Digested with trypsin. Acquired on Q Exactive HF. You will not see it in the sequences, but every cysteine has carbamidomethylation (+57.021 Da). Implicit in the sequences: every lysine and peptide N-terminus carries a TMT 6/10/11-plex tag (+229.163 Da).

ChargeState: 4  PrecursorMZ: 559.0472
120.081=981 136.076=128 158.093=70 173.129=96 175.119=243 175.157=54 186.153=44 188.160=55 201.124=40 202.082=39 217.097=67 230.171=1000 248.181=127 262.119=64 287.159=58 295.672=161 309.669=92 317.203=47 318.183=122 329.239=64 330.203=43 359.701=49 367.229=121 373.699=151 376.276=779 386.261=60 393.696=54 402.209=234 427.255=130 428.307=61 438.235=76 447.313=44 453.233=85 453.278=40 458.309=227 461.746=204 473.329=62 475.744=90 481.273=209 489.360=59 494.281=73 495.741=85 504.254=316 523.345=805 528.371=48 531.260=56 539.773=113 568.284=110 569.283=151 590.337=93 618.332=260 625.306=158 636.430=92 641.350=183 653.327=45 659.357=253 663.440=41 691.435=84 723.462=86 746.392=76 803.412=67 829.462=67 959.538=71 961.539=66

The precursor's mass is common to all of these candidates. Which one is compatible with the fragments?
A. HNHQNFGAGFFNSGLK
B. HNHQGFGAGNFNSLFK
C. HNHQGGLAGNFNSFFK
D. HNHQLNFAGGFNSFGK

Best fit: B

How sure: 99%
Annotation:
- imm(F), 120.081
- internal SL-CO, 173.129
- internal SL, 201.124
- internal NS, 202.082
- intact tag, 230.171
- internal NF, 262.119
- b3++, 309.669
- b1, 367.229
- b4++, 373.699
- y1, 376.276
- b5-NH3++, 393.696
- b5++, 402.209
- a2, 453.278
- b6++, 475.744
- b2, 481.273
- b7-NH3++, 495.741
- b7++, 504.254
- y2, 523.345
- b8-NH3++, 531.260
- b8++, 539.773
- b9++, 568.284
- a3, 590.337
- b3, 618.332
- b10++, 625.306
- y3, 636.430
- y4, 723.462
- b4, 746.392
- b5, 803.412